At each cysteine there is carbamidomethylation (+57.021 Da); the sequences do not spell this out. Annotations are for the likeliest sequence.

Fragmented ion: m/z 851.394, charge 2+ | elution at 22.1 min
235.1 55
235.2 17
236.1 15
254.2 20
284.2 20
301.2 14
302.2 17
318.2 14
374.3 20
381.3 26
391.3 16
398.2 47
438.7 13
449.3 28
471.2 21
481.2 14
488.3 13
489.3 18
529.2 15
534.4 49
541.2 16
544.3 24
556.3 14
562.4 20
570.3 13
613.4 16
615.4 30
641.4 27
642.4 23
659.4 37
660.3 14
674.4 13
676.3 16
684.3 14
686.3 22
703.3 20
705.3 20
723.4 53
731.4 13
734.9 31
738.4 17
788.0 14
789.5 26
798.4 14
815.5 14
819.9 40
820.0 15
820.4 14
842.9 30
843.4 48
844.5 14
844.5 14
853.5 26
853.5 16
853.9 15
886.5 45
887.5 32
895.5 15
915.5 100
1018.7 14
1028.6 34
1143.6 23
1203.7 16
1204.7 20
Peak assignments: 381.3 = y3 +FSK, 723.4 = y6 +NDI, 886.5 = y7 +Y, 1203.7 = y10 +GFL, 235.1 = b2 +SM[+15.9949], 398.2 = b3 +Y, 556.3 = b5 +TG, 703.3 = b6 +F, 481.2 = b4-18, 798.4 = b7-18, 471.2 = a4, 887.5 = y7+i
Interpretation: SM[+15.9949]YTGFLYNDIFSK (very high)
Modified residues: oxidation on M2
Termini: one end was not made by the enzyme
Order not shown by the fragments: S1-M2, N9-I11, F12-K14

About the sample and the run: The sample derives from Saccharomyces cerevisiae. Vacuoles isolated from stationary-phase yeast cells; label-free LC-MS/MS acquired on Orbitrap Eclipse and timsTOF Pro for cross-validation. Recorded for this sample: strain: BY4741; material: isolated vacuoles; genotype: wild type; time: stationary phase. The enzyme used for digestion was trypsin. Expect fragment mass errors of up to 0.5 m/z.